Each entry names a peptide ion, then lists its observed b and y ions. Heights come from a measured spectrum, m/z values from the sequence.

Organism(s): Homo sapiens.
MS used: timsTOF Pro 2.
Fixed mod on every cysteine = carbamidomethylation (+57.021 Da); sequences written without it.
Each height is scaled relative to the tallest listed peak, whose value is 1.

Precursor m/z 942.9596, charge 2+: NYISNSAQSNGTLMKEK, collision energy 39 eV
404.2504/1.00 [y3]
749.4226/0.79 [y6]
750.3417/0.67 [b7]
920.4870/0.85 [y8]
965.4323/0.44 [b9]

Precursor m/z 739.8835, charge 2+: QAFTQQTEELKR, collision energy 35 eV
303.2139/0.51 [y2]
347.1714/0.64 [b3]
448.2191/0.73 [b4]
545.3406/0.66 [y4]
576.2776/0.38 [b5]
674.3832/0.57 [y5]
775.4308/0.53 [y6]
903.4894/1.00 [y7]
934.4265/0.11 [b8]
1031.5480/0.51 [y8]
1132.5957/0.11 [y9]
1279.6641/0.45 [y10]
1304.6481/0.12 [b11]

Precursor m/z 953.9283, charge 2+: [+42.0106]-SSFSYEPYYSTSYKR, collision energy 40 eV
303.2139/0.94 [y2]
364.1503/0.64 [b3]
451.1823/0.98 [b4]
614.2457/0.34 [b5]
654.3569/0.30 [y5]
741.3890/0.33 [y6]
743.2883/0.62 [b6]
840.3410/0.79 [b7]
904.4523/0.63 [y7]
1067.5156/0.52 [y8]
1164.5684/1.00 [y9]
1293.6110/0.36 [y10]
1456.6743/0.54 [y11]
1543.7063/0.79 [y12]

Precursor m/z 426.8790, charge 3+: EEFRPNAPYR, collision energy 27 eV
218.1212/0.22 [y3^2+]
338.1823/0.19 [y2]
359.1876/0.23 [y6^2+]
435.2350/1.00 [y3]
437.2381/0.25 [y7^2+]
471.2274/0.11 [b8^2+]
506.2722/0.48 [y4]
510.7723/0.70 [y8^2+]
562.2620/0.05 [b4]
575.2936/0.42 [y9^2+]
620.3151/0.23 [y5]
659.3148/0.05 [b5]
717.3679/0.42 [y6]
773.3577/0.08 [b6]
844.3948/0.05 [b7]

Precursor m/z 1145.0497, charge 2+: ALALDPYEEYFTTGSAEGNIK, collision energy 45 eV
369.2496/0.66 [b4]
484.2766/1.00 [b5]
560.3038/0.38 [y5]
631.3409/0.44 [y6]
718.3730/0.40 [y7]
744.3926/0.27 [b7]
775.3945/0.62 [y8]
873.4352/0.31 [b8]
876.4421/0.45 [y9]
977.4898/0.45 [y10]
1002.4778/0.26 [b9]
1124.5582/0.10 [y11]
1165.5411/0.47 [b10]
1287.6216/0.59 [y12]
1312.6096/0.09 [b11]
1416.6642/0.26 [y13]
1545.7068/0.53 [y14]

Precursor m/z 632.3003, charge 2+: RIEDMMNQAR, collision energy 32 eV
514.2620/0.52 [b4]
645.3025/0.66 [b5]
750.3386/0.44 [y6]
776.3430/0.63 [b6]
865.3655/1.00 [y7]
890.3859/0.75 [b7]
994.4081/0.30 [y8]
1018.4445/0.61 [b8]
1089.4816/0.63 [b9]
1107.4922/0.55 [y9]

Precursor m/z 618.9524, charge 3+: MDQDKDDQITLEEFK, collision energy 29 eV
247.0747/0.25 [b2]
294.1812/0.30 [y2]
375.1333/0.18 [b3]
383.7027/0.34 [y6^2+]
423.2238/0.24 [y3]
424.6582/0.31 [b7^2+]
440.2448/0.45 [y7^2+]
488.6875/0.50 [b8^2+]
490.1602/0.24 [b4]
545.2295/0.28 [b9^2+]
552.2664/0.76 [y4]
595.7534/0.52 [b10^2+]
618.2552/0.24 [b5]
619.3010/0.44 [y10^2+]
652.2953/0.25 [b11^2+]
665.3505/0.17 [y5]
683.3484/0.31 [y11^2+]
716.8167/0.36 [b12^2+]
733.2821/0.24 [b6]
740.8619/0.28 [y12^2+]
766.3981/1.00 [y6]
781.3380/0.24 [b13^2+]
804.8912/0.57 [y13^2+]
848.3091/0.35 [b7]
862.4047/0.70 [y14^2+]
879.4822/0.57 [y7]
976.3677/0.41 [b8]
1007.5408/0.27 [y8]
1089.4517/0.06 [b9]
1122.5677/0.07 [y9]
1237.5947/0.24 [y10]
1303.5835/0.20 [b11]
1365.6897/0.14 [y11]

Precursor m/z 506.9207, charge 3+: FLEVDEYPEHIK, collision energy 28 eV
261.1598/0.21 [b2]
312.1792/0.35 [y5^2+]
390.2024/0.23 [b3]
397.2558/0.14 [y3]
458.2322/0.23 [y7^2+]
489.2708/0.25 [b4]
515.7457/0.57 [y8^2+]
526.2984/0.17 [y4]
565.2798/0.85 [y9^2+]
604.2977/0.21 [b5]
623.3511/1.00 [y5]
629.8011/0.30 [y10^2+]
686.3432/0.22 [y11^2+]
733.3403/0.17 [b6]
786.4145/0.36 [y6]
896.4036/0.22 [b7]
915.4570/0.03 [y7]
1030.4840/0.47 [y8]
1129.5524/0.16 [y9]
1258.5950/0.04 [y10]